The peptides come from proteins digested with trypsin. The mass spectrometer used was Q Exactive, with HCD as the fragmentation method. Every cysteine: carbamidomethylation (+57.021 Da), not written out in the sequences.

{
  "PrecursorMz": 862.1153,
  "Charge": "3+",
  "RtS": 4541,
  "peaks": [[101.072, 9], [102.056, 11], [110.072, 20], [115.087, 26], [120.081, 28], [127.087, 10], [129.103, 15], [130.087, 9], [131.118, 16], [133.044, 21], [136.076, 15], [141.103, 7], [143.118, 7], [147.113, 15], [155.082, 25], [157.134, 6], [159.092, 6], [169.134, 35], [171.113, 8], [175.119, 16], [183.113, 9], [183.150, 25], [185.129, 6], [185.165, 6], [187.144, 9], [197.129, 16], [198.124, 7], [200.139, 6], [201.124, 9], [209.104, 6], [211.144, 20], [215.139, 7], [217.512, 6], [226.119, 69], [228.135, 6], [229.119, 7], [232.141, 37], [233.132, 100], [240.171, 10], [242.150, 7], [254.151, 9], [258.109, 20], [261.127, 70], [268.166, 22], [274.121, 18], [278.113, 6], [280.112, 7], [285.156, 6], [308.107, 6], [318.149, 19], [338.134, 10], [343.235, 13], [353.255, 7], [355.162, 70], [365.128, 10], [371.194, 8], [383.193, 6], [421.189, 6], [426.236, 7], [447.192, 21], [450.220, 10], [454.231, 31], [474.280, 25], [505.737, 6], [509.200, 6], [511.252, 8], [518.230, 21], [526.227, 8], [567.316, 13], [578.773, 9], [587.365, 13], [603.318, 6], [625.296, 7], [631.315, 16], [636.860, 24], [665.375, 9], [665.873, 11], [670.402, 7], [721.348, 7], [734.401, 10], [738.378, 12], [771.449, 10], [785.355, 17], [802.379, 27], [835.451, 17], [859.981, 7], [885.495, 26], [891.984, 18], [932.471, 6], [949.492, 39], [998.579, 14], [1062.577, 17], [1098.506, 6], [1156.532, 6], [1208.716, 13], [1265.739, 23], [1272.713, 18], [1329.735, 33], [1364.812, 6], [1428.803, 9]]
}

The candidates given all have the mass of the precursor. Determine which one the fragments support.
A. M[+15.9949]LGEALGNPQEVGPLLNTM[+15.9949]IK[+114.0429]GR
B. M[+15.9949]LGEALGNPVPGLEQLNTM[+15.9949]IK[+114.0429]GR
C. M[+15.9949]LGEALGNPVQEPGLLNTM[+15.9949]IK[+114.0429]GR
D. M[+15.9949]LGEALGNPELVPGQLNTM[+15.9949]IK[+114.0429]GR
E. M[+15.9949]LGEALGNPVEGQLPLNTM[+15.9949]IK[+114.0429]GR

A
Totals of matched b and y ions: 21 for A, 15 for B, 17 for C, 15 for D and 17 for E.

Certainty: 0.99
Peak labels: 101.072 imm. Q | 102.056 imm. E | 175.119 y1 | 197.129 b2-CH4SO | 232.141 y2 | 233.132 a2 | 242.150 int ALG | 254.151 b3-CH4SO | 258.109 int GEA | 261.127 b2 | 268.166 int GPL | 285.156 int LGN | 318.149 b3 | 355.162 int PQE | 371.194 int LGEA | 383.193 b4-CH4SO | 447.192 b4 | 454.231 b5-CH4SO | 474.280 y3 | 511.252 int PQEVG | 518.230 b5 | 567.316 b6-CH4SO | 587.365 y4 | 603.318 a6 | 631.315 b6 | 636.860 y10++ | 665.375 y11++ | 665.873 y11++ M+1 | 670.402 y5-CH4SO | 734.401 y5 | 738.378 b8-CH4SO | 771.449 y6-CH4SO | 785.355 b8-NH3 | 802.379 b8 | 835.451 y6 | 859.981 y15-CH4SO++ | 885.495 y7-CH4SO | 891.984 y15++ | 932.471 y7-NH3 | 949.492 y7 | 998.579 y8-CH4SO | 1062.577 y8 | 1156.532 b11 | 1208.716 y10-CH4SO | 1265.739 y11-CH4SO | 1272.713 y10 | 1329.735 y11 | 1364.812 y12-CH4SO | 1428.803 y12